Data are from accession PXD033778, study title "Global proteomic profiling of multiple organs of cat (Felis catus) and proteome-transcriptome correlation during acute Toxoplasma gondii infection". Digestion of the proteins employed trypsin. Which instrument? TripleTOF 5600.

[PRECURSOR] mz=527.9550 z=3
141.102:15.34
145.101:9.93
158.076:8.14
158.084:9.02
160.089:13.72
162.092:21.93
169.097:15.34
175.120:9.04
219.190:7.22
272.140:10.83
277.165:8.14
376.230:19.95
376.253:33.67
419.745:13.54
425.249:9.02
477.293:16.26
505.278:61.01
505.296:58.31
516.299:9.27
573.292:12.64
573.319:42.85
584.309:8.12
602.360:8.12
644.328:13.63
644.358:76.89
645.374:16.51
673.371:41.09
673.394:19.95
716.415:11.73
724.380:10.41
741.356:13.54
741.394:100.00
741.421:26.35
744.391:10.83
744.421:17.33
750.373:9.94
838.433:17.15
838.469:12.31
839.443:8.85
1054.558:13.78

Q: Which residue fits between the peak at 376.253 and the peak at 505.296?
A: The separation is 129.043, consistent with glutamate (E) at residue mass 129.043.

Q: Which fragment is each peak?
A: 175.12 is y1 +R | 516.30 is y6 | 573.32 is y7 +G | 644.36 is y8 +A | 741.39 is y9 +P | 838.47 is y10 +P | 376.25 is b1 +[+304.2054]-A | 505.30 is b2 +E | 602.36 is b3 +P | 673.37 is b4 +A | 744.42 is b5 +A | 272.14 is y3-NH3 | 724.38 is y9-NH3 | 477.29 is a2 | 141.10 is internal PA-CO | 169.10 is internal PA | 505.28 is internal PAAPPA

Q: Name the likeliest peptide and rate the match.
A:
* [+304.2054]-AEPAAPPAGGGLGGR	near certain

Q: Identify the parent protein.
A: Dpy-19 like C-mannosyltransferase 1 (DPY19L1, A0ABI7WJF5), residues 60 to 74.

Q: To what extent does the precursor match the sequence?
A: Against the calculated m/z of 527.9599, the error is -9.2 ppm.

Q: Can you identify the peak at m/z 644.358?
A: m/z 644.358 represents y8, namely the last 8 residues (AGGGLGGR), charge 1+.

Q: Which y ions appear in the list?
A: y1, y6, y7, y8, y9 and y10.